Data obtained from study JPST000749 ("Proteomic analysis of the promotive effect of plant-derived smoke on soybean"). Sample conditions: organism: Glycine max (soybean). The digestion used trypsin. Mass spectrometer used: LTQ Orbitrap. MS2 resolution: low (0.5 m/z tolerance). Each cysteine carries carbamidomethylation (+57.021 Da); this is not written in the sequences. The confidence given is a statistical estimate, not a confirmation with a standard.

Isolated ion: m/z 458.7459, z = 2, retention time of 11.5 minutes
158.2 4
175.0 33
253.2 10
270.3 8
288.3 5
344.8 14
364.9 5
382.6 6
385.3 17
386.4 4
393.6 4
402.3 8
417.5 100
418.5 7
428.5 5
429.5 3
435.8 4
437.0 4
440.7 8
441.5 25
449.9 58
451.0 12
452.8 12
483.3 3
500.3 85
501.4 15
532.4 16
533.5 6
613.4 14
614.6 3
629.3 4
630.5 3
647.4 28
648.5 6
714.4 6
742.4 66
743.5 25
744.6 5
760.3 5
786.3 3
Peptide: RIDDELR
Posterior probability: 50%
Competing matches: RLDDEIR (confidence 50%)
Precursor neutral mass: 915.477 Da
Fragment matches (top candidate):
417.5,y3
500.3,b4
742.4,b6
449.9,prec-H2O++
175.0,y1
647.4,y5
743.5,b6 13C
385.3,b3
532.4,y4
501.4,b4 13C
253.2,b2-NH3
418.5,y3 13C
714.4,a6
533.5,y4 13C
648.5,y5 13C
288.3,y2
760.3,y6
386.4,b3 13C
158.2,y1-NH3
483.3,b4-NH3